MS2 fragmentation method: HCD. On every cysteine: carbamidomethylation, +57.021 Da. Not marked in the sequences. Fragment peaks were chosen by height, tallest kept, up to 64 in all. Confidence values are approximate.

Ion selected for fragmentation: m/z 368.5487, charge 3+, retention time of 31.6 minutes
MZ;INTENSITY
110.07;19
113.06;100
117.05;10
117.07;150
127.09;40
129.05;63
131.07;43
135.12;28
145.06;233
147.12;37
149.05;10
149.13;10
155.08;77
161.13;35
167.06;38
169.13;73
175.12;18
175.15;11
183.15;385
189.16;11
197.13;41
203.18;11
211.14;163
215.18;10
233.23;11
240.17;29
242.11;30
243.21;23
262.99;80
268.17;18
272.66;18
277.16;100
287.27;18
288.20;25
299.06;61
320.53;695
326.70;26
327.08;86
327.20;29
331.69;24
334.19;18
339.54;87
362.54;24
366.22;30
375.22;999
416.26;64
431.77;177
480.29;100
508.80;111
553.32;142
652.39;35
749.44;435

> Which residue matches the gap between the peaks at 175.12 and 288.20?
It works out to 113.08, which fits leucine or isoleucine (L/I) (residue mass 113.08).

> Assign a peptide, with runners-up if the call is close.
SGPIPVHQLR - 0.99

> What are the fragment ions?
110.07 imm. H, 117.07 a2, 127.09 int(GP-CO), 145.06 b2, 155.08 int(GP), 169.13 int(PV-CO), 175.12 y1, 183.15 int(PI-CO), 197.13 int(PV), 211.14 int(PI), 242.11 b3, 268.17 int(GPI), 277.16 y4^2, 288.20 y2, 320.53 y8^3, 326.70 y5^2, 334.19 int(PVH), 339.54 y9^3, 362.54 precursor-H2O^3, 375.22 y6^2, 416.26 y3, 431.77 y7^2, 480.29 y8^2, 508.80 y9^2, 553.32 y4, 652.39 y5, 749.44 y6